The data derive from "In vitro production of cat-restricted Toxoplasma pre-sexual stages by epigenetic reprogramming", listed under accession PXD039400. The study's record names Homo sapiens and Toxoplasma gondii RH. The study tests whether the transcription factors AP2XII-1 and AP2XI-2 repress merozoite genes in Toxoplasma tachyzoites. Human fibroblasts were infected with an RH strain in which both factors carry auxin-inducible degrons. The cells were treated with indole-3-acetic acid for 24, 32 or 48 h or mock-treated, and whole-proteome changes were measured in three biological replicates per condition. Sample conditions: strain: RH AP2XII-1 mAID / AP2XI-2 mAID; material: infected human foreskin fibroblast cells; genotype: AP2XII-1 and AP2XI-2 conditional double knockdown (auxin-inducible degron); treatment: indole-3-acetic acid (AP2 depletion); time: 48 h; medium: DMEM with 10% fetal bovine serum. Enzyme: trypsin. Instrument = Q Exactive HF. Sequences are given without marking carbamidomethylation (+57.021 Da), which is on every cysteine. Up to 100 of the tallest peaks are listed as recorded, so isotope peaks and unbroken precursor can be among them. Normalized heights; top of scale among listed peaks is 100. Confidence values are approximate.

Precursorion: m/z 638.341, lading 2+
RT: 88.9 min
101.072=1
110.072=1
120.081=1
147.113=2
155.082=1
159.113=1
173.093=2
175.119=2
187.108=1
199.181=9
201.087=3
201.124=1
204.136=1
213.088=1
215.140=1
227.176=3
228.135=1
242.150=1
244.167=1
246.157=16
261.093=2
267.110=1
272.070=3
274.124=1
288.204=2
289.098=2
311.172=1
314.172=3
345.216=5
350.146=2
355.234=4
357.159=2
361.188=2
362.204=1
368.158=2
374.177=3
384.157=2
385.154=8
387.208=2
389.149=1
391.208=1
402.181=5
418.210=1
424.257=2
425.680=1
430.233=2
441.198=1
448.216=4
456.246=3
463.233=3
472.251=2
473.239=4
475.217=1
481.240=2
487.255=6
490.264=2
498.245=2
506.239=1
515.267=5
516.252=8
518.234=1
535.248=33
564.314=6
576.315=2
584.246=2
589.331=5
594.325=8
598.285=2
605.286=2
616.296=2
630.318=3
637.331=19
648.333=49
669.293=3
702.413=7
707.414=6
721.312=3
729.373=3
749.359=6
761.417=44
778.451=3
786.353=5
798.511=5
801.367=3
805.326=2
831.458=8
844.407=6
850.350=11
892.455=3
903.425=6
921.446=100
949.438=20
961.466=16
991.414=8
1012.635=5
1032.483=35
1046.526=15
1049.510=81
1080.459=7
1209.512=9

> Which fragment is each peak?
175.119 = y1, 246.157 = y2, 361.188 = y3, 448.216 = y4, 535.248 = y5, 648.333 = y6, 761.417 = y7, 921.446 = y8, 1049.510 = y9, 227.176 = b2, 355.234 = b3, 515.267 = b4, 630.318 = y6-H2O, 1032.483 = y9-NH3, 516.252 = y9-H2O²⁺, 199.181 = a2, 201.124 = int. LS, 242.150 = int. IQ, 274.124 = int. CL, 289.098 = int. QC, 387.208 = int. CLL, 402.181 = int. IQC, 101.072 = Imm-Q

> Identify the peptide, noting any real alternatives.
LIQCLLSSDAR (prob. 99%)
Likely interfering peptide: SVEMHHEVMEQAVPGDNVGFNVK, charge 4, m/z 639.05; its peaks: 147.113 = y1, 187.108 = b2, 564.314 = y5, 721.312 = b6, 850.350 = b7, 892.455 = y8, 1046.526 = y10, 1080.459 = b9, 1209.512 = b10